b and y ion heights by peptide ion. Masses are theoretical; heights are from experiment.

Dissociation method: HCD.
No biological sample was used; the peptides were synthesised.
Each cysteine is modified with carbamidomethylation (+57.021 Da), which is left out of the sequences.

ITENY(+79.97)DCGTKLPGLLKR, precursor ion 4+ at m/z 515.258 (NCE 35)
175.119	18	y1
215.139	12	b2
303.214	4	y2
342.232	24	y6²⁺
398.774	3	y7²⁺
416.298	11	y3
586.404	12	y5
621.871	13	y11²⁺
679.385	10	y12²⁺
683.456	100	y6
796.540	16	y7
800.899	14	y13²⁺
857.921	16	y14²⁺
924.635	4	y8
1082.704	4	y10

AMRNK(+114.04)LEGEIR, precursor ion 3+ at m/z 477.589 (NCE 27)
175.119	6	y1
203.085	2	b2
288.203	17	y2
358.187	19	b5²⁺
359.186	4	b3
414.729	18	b6²⁺
417.246	3	y3
473.229	6	b4
474.267	62	y4
479.250	10	b7²⁺
507.761	1	b8²⁺
572.282	2	b9²⁺
603.310	100	y5
614.841	28	y9²⁺
680.362	14	y10²⁺
715.367	13	b5
716.394	26	y6
828.451	4	b6

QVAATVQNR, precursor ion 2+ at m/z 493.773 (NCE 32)
175.119	12	y1
228.134	8	b2
289.162	4	y2
299.171	3	b3
417.220	22	y3
516.289	26	y4
617.337	47	y5
688.374	34	y6
759.411	100	y7
858.479	6	y8

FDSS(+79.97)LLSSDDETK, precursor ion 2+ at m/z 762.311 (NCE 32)
147.113	18	y1
248.160	17	y2
263.103	17	b2
377.203	8	y3
492.230	14	y4
504.248	13	y9²⁺
607.257	11	y5
694.289	27	y6
781.321	100	y7
894.405	94	y8
1007.489	20	y9
1261.520	5	y11

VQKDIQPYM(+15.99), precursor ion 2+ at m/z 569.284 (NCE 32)
166.053	64	y1
228.134	21	b2
329.117	46	y2
356.229	2	b3
356.703	3	b6²⁺
405.229	4	b7²⁺
426.169	100	y3
471.256	15	b4
554.228	4	y4
584.340	10	b5
712.399	17	b6
809.452	1	b7
910.434	11	y7
972.515	3	b8
1038.492	2	y8

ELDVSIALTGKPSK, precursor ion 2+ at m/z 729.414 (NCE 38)
147.113	15	y1
234.145	20	y2
243.134	17	b2
331.198	100	y3
358.161	47	b3
457.229	4	b4
459.293	15	y4
516.314	25	y5
544.261	5	b5
617.362	39	y6
728.383	1	b7
730.446	27	y7
801.483	48	y8
914.567	17	y9
1001.599	43	y10
1100.667	7	y11
1215.694	9	y12

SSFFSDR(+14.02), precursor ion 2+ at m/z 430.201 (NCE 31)
175.071	18	b2
189.135	43	y1
269.635	2	y4²⁺
304.162	6	y2
322.140	2	b3
343.169	3	y5²⁺
391.194	62	y3
538.262	100	y4
685.330	54	y5
772.362	6	y6

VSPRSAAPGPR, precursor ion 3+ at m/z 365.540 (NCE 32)
175.119	7	y1
187.108	11	b2
213.627	15	y4²⁺
272.172	5	y2
329.193	15	y3
406.230	4	y8²⁺
412.225	6	b9²⁺
426.246	40	y4
454.757	100	y9²⁺
497.283	5	y5
498.273	71	y10²⁺
568.320	4	y6
598.331	6	b6
655.352	16	y7
669.368	5	b7

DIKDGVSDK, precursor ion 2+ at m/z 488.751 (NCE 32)
147.113	21	y1
229.118	7	b2
262.140	14	y2
349.172	27	y3
357.213	3	b3
374.695	46	y7²⁺
431.237	35	y8²⁺
448.240	3	y4
472.240	6	b4
505.262	36	y5
529.262	3	b5
620.289	100	y6
628.330	3	b6
715.362	3	b7
748.384	93	y7
830.389	4	b8

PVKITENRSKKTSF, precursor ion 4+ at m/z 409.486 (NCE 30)
166.086	78	y1
197.128	28	b2
219.657	6	b4²⁺
253.118	19	y2
270.181	7	b5²⁺
323.182	6	y8³⁺
325.223	15	b3
399.879	7	y10³⁺
427.926	6	b11³⁺
438.307	7	b4
461.609	6	b12³⁺
480.272	39	y12³⁺
482.261	9	y4
484.270	41	y8²⁺
490.619	19	b13³⁺
513.291	31	b9²⁺
548.791	41	y9²⁺
577.338	6	b10²⁺
599.315	69	y10²⁺
655.857	100	y11²⁺
719.904	19	y12²⁺

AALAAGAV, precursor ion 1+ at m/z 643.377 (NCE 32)
118.086	4	y1
143.081	10	b2
189.123	10	y2
246.145	9	y3
256.166	100	b3
317.182	13	y4
327.203	77	b4
388.219	9	y5
398.240	21	b5
455.261	50	b6
501.303	4	y6
526.298	19	b7

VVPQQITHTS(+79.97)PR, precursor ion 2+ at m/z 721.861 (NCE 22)
199.144	3	b2
272.172	9	y2
540.218	1	y4
622.793	100	y10²⁺
672.327	4	y11²⁺
677.277	1	y5
778.324	3	y6
891.408	2	y7
1171.551	2	b10
1244.578	5	y10

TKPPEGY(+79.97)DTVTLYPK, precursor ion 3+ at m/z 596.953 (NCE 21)
230.150	29	b2
244.166	9	y2
311.184	7	y5²⁺
407.229	8	y3
484.692	7	b8²⁺
520.313	8	y4
535.216	18	b9²⁺
584.750	6	b10²⁺
618.781	2	y10²⁺
621.361	49	y5
635.274	6	b11²⁺
691.816	3	b12²⁺
720.429	14	y6
773.347	3	b13²⁺
780.355	100	y13²⁺
821.477	3	y7
844.403	3	y14²⁺
936.504	2	y8
968.376	2	b8
1069.424	12	b9
1168.492	2	b10

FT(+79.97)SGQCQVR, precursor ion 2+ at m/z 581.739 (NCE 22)
175.119	30	y1
274.187	15	y2
329.090	42	b2
402.246	16	y3
417.698	17	y7²⁺
562.277	39	y4
690.335	17	y5
747.357	39	y6
834.389	100	y7
1015.403	12	y8